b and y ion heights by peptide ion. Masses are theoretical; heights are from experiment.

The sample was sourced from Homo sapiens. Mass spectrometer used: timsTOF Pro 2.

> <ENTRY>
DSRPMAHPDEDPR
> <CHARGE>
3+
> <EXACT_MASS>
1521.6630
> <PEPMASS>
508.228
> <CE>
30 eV
#, m/z, I(rel) (%), ion
1, 272.172, 71, y2
2, 359.167, 59, b3
3, 504.222, 29, b9++
4, 568.743, 44, b10++
5, 587.261, 32, b5
6, 626.257, 62, b11++
7, 631.268, 100, y5
8, 658.298, 40, b6
9, 728.321, 30, y6
10, 795.357, 47, b7

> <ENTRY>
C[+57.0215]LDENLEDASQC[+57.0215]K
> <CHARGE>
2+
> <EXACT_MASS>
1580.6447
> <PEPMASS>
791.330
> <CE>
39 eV
#, m/z, I(rel) (%), ion
1, 274.122, 66, b2
2, 307.143, 36, y2
3, 389.149, 100, b3
4, 435.202, 46, y3
5, 518.192, 60, b4
6, 522.234, 51, y4
7, 593.271, 86, y5
8, 632.234, 54, b5
9, 708.298, 87, y6
10, 745.319, 59, b6
11, 837.341, 66, y7
12, 874.361, 33, b7
13, 950.425, 37, y8
14, 989.388, 22, b8
15, 1060.425, 11, b9
16, 1064.468, 33, y9
17, 1147.457, 12, b10
18, 1193.510, 27, y10
19, 1275.516, 5, b11
20, 1308.537, 43, y11
21, 1421.621, 26, y12
22, 1435.546, 26, b12

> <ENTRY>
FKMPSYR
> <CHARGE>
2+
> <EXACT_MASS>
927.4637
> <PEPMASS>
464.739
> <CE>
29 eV
#, m/z, I(rel) (%), ion
1, 276.171, 42, b2
2, 407.211, 13, b3
3, 425.214, 29, y3
4, 522.267, 71, y4
5, 653.308, 100, y5
6, 781.403, 12, y6

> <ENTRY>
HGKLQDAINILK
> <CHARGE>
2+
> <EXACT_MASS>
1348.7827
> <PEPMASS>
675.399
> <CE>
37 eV
#, m/z, I(rel) (%), ion
1, 260.197, 55, y2
2, 323.183, 95, b3
3, 373.281, 43, y3
4, 436.267, 83, b4
5, 487.324, 74, y4
6, 564.325, 31, b5
7, 671.445, 44, y6
8, 679.352, 40, b6
9, 750.389, 40, b7
10, 786.472, 18, y7
11, 863.473, 63, b8
12, 914.531, 40, y8
13, 977.516, 100, b9
14, 1027.615, 43, y9
15, 1090.600, 23, b10
16, 1155.710, 9, y10
17, 1203.684, 71, b11
18, 1212.731, 16, y11

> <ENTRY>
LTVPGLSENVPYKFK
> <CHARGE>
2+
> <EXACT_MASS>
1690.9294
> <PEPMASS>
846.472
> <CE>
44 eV
#, m/z, I(rel) (%), ion
1, 294.181, 51, y2
2, 422.276, 100, y3
3, 682.392, 99, y5
4, 781.461, 71, y6
5, 895.504, 78, y7
6, 1010.552, 78, b10
7, 1024.546, 42, y8
8, 1111.578, 52, y9
9, 1224.662, 47, y10
10, 1281.684, 81, y11
11, 1378.737, 32, y12

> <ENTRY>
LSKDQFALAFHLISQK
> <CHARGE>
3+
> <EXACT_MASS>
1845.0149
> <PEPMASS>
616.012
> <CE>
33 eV
#, m/z, I(rel) (%), ion
1, 275.171, 40, y2
2, 362.203, 27, y3
3, 444.245, 9, b4
4, 472.272, 77, y8++
5, 475.287, 61, y4
6, 528.814, 30, y9++
7, 561.303, 100, b10++
8, 564.332, 62, y10++
9, 572.304, 72, b5
10, 588.372, 28, y5
11, 637.866, 73, y11++
12, 686.375, 28, b12++
13, 725.430, 60, y6
14, 759.409, 70, y13++
15, 790.409, 48, b7
16, 823.457, 49, y14++
17, 850.462, 75, b15++
18, 866.973, 86, y15++
19, 872.499, 46, y7
20, 903.493, 58, b8
21, 943.536, 43, y8
22, 974.531, 78, b9
23, 1056.620, 42, y9
24, 1121.599, 24, b10
25, 1127.657, 50, y10
26, 1274.726, 34, y11
27, 1371.742, 28, b12

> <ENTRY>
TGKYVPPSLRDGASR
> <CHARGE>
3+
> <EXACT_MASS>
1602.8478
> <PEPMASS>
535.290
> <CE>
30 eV
#, m/z, I(rel) (%), ion
1, 331.172, 33, y6++
2, 333.188, 41, y3
3, 450.235, 43, b4
4, 479.757, 54, y9++
5, 505.237, 43, y5
6, 528.283, 59, y10++
7, 549.303, 25, b5
8, 577.817, 50, y11++
9, 636.341, 49, b12++
10, 659.349, 100, y12++
11, 661.338, 29, y6
12, 715.375, 47, b14++
13, 723.397, 69, y13++
14, 751.907, 35, y14++
15, 861.454, 61, y8
16, 958.506, 40, y9

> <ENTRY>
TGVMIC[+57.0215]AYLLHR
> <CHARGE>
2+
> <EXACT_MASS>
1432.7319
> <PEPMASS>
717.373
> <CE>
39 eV
#, m/z, I(rel) (%), ion
1, 258.145, 69, b3
2, 389.185, 49, b4
3, 425.262, 57, y3
4, 538.346, 28, y4
5, 772.446, 45, y6
6, 896.400, 41, b8
7, 932.477, 100, y7
8, 1045.561, 18, y8
9, 1176.602, 22, y9

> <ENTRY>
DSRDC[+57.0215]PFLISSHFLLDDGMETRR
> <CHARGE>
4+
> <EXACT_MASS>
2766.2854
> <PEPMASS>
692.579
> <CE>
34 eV
#, m/z, I(rel) (%), ion
1, 432.703, 27, y7++
2, 439.677, 44, b7++
3, 496.219, 72, b8++
4, 546.759, 100, y9++
5, 603.301, 59, y10++
6, 634.225, 43, b5
7, 676.835, 56, y11++
8, 692.351, 79, y5
9, 708.322, 46, b12++
10, 745.364, 53, y12++
11, 749.372, 28, y6
12, 781.856, 64, b13++
13, 788.880, 74, y13++
14, 832.396, 86, y14++
15, 838.398, 35, b14++
16, 878.346, 62, b7
17, 888.939, 64, y15++
18, 894.941, 55, b15++
19, 945.481, 74, y16++
20, 991.430, 38, b8
21, 1019.015, 40, y17++
22, 1038.478, 38, b18++
23, 1191.546, 30, b10

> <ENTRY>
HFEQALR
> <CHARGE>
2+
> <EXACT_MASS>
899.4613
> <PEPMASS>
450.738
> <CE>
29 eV
#, m/z, I(rel) (%), ion
1, 285.135, 33, b2
2, 288.203, 19, y2
3, 359.240, 32, y3
4, 414.177, 22, b3
5, 487.299, 24, y4
6, 542.236, 21, b4
7, 613.273, 32, b5
8, 616.341, 31, y5
9, 726.357, 18, b6
10, 763.410, 100, y6

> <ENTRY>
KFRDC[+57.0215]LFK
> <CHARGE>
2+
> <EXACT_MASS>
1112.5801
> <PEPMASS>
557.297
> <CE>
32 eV
#, m/z, I(rel) (%), ion
1, 276.171, 100, b2
2, 294.181, 54, y2
3, 432.272, 37, b3
4, 547.299, 65, b4
5, 567.296, 38, y4
6, 820.413, 40, b6
7, 967.482, 29, b7
8, 985.492, 55, y7

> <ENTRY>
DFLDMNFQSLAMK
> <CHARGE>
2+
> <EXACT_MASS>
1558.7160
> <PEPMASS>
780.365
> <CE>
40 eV
#, m/z, I(rel) (%), ion
1, 263.103, 94, b2
2, 278.153, 77, y2
3, 349.190, 72, y3
4, 376.187, 100, b3
5, 491.214, 43, b4
6, 549.307, 36, y5
7, 622.254, 9, b5
8, 677.365, 61, y6
9, 736.297, 35, b6
10, 824.433, 81, y7
11, 883.365, 29, b7
12, 938.476, 41, y8
13, 1069.517, 20, y9
14, 1098.456, 40, b9
15, 1184.544, 19, y10
16, 1297.628, 74, y11